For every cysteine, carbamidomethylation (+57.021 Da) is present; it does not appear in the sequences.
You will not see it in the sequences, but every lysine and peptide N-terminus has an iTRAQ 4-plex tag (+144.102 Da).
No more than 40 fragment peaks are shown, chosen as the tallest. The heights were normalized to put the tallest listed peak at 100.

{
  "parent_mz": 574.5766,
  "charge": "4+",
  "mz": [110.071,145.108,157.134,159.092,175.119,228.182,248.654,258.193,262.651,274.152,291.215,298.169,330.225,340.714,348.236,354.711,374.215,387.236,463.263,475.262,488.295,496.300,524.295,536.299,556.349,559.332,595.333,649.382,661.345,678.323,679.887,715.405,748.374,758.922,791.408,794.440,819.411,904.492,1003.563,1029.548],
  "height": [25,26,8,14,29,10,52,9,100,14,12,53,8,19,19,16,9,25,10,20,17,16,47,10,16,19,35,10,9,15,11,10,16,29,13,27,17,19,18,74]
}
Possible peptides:
- EIHALASAGKPLASWTAQR, probability 0.99
Mods: only the fixed ones
Formula: C97[13C]6H167N29[15N]2O28
Precursor mass error: +1.5 ppm
Explained intensity: 71%
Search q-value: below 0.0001
Protein match: Peroxisomal acyl-coenzyme A oxidase 3 (Acox3, Q9EPL9)
Position in protein: 399-417
Neutral mass: 2294.277 Da
Stretches of unproven order: G9-K10, P11-L12, A17-Q18
Marked peaks:
| m/z | ion |
|---|---|
| 175.119 | y1 |
| 374.215 | y3 |
| 475.262 | y4 |
| 661.345 | y5 |
| 748.374 | y6 |
| 819.411 | y7 |
| 1029.548 | y9 |
| 679.887 | y11²⁺ |
| 715.405 | y12²⁺ |
| 758.922 | y13²⁺ |
| 794.440 | y14²⁺ |
| 274.152 | b1 |
| 387.236 | b2 |
| 524.295 | b3 |
| 262.651 | b3²⁺ |
| 595.333 | b4 |
| 298.169 | b4²⁺ |
| 354.711 | b5²⁺ |
| 496.300 | a3 |
| 330.225 | int. GK |
| 488.295 | int. SAGK |
| 110.071 | H immonium |
| 159.092 | W immonium |
| 145.108 | cleaved tag |

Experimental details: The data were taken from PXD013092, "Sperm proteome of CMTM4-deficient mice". Species: Mus musculus. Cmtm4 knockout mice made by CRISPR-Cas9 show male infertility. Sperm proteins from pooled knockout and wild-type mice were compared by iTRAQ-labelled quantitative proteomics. Sample conditions: material: sperm; itraq mix: Cmtm4 knockout and wild type. Protease used: trypsin. The instrument used was Q Exactive.